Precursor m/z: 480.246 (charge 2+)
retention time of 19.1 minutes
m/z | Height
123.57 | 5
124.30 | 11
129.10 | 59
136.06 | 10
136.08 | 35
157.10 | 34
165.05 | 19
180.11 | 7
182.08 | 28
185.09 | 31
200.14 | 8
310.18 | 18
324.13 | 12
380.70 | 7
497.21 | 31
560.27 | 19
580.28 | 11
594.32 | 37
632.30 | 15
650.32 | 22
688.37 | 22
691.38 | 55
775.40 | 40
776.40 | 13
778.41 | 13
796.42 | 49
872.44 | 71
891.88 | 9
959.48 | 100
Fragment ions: 136.08: Y immonium, 157.10: a2, 182.08: y1, 185.09: b2, 310.18: y2, 380.70: b7-H2O++, 560.27: y4, 632.30: b6-H2O, 650.32: b6, 688.37: y5, 691.38: internal PSKSYK, 775.40: y6, 778.41: b7, 872.44: y7, 959.48: precursor
Ranked matches: {"SPSKSYKY": "99%"}
Elemental formula: C44H66N10O14
Calculated mass: 958.4760 Da
Explained intensity: 65%
Backbone bonds with an ion: 6 of 7
Observed mass: 958.477 Da
Order not shown by the fragments: S5-Y6

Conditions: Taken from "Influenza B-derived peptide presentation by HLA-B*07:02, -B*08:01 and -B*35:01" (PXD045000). The specimen is from Homo sapiens. Cryomilled cell lysis, HLA-I immunoaffinity purification with W6/32, acid elution, RP-HPLC fractionation pooled into 9 pools, iRT peptides spiked; DDA LC-MS/MS on Q Exactive Plus. Sample details: strain: C1R.B*35:01; material: B-lymphoblastoid cells; genotype: transfected with HLA-B*35:01; treatment: uninfected; extract: HLA class I peptides immunopurified with W6/32 antibody; fraction: pool 5. Note that the peptides were measured with no protease digestion.